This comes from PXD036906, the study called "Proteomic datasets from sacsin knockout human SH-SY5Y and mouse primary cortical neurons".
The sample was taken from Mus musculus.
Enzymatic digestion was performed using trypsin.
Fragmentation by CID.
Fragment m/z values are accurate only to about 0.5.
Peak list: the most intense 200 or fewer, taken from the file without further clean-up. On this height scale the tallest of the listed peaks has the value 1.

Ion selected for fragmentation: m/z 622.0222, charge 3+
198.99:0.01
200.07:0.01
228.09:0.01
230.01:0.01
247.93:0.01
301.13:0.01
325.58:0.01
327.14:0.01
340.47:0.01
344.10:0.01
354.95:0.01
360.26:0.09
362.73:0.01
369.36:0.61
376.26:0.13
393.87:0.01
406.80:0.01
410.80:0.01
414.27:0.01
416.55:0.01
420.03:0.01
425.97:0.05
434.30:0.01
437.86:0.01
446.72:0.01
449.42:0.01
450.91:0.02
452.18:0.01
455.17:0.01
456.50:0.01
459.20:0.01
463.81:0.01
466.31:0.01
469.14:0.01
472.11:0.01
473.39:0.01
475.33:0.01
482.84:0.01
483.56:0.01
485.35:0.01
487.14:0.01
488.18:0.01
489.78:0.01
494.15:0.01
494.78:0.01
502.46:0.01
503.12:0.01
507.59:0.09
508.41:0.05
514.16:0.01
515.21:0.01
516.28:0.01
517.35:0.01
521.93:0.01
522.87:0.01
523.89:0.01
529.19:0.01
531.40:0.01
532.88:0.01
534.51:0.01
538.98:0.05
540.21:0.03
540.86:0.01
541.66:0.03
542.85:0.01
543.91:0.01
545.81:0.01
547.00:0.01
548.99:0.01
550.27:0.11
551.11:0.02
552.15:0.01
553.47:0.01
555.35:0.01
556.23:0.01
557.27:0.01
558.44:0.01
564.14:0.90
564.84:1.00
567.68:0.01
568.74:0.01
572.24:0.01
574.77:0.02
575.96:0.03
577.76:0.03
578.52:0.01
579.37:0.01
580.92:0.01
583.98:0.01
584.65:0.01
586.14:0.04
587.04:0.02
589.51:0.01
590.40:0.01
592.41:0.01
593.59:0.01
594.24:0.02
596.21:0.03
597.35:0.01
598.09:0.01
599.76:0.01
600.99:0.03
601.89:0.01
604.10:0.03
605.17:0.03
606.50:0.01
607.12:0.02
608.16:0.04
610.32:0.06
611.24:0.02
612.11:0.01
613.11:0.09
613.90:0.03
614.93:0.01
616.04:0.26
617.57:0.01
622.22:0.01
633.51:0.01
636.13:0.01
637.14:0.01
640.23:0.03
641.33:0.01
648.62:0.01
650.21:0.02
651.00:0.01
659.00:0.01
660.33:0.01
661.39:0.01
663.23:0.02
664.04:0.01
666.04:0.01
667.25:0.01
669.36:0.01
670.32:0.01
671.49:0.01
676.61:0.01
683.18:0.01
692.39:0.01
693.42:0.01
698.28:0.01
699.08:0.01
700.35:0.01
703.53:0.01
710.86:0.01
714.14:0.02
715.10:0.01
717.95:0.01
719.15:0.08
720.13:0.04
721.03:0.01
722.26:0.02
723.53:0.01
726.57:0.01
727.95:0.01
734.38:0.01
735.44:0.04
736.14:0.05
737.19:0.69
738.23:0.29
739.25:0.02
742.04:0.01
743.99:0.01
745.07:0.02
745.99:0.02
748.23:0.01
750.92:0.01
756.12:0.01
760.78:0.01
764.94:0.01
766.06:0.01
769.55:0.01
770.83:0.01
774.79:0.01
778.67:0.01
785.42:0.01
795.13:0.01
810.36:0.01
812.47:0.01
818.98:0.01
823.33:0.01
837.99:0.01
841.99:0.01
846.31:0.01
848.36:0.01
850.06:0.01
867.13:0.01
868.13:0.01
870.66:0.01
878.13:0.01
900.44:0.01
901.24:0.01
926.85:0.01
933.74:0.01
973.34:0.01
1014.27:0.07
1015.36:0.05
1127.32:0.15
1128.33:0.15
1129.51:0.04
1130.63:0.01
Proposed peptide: (tmt)-WQGLWNIPTYK(tmt) (confidence 99%)
PTMs: a TMT 6/10/11-plex tag on the N-terminus and a TMT 6/10/11-plex tag on K11
Elemental formula: C85[13C]8H136N18[15N]2O20
Explained intensity: 53%
Backbone bonds with an ion: 7 of 10
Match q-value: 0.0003
Source protein: Phosphatidylserine synthase 2 (Ptdss2, Q9Z1X2)
Residues: 253-263
Species: Mus musculus
Measured neutral mass: 1863.045 Da
Residues whose order the peaks leave open: W1-G3, W5-N6
Explained peaks: y4^2 = 369.36; y1 = 376.26; b6^2 = 507.59; y2 = 538.98; b7^2 = 564.14; b3 = 600.99; b3 isotope = 601.89; b8^2 = 613.11; precursor-H2O^3 = 616.04; y3 = 640.23; y3 isotope = 641.33; b4 = 714.14; b4 isotope = 715.10; y4-H2O = 719.15; y4 = 737.19; y4 isotope = 738.23; b6 = 1014.27; b6 isotope = 1015.36; b7 = 1127.32